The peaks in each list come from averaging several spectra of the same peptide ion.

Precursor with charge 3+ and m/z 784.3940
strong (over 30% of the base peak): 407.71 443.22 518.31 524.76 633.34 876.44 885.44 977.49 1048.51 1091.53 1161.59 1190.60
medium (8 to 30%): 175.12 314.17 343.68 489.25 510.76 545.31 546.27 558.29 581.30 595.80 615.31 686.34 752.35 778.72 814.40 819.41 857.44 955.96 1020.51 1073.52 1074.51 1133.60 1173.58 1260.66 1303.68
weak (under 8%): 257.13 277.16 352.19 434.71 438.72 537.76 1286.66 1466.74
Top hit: RMQAAGAQAYLVNTGWN(deam)GTGKR
Chance of being right: 99%
Chemical formula: C100H159N33O31S
Explained intensity: 95%
Cleavages seen: 14 of 21
Labelled peaks: 175.12 y1, 257.13 internal GAQ, 277.16 internal YL, 343.68 b7++, 407.71 b8++, 434.71 b9-NH3++, 438.72 y8++, 443.22 b9++, 489.25 y9++, 518.31 y5, 524.76 b10++, 537.76 y10-NH3++, 546.27 y10++, 558.29 b5, 581.30 b11++, 595.80 y11++, 615.31 b6, 633.34 y6, 686.34 b7, 778.72 p-NH3+++, 814.40 b8, 819.41 y7, 857.44 a9, 876.44 y8, 885.44 b9, 977.49 y9, 1020.51 a10, 1048.51 b10, 1073.52 y10-H2O, 1074.51 y10-NH3, 1091.53 y10, 1133.60 a11, 1161.59 b11, 1173.58 y11-NH3, 1190.60 y11, 1260.66 b12, 1286.66 y12-NH3, 1303.68 y12, 1466.74 y13

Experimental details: Derived from Escherichia coli. These are HCD spectra.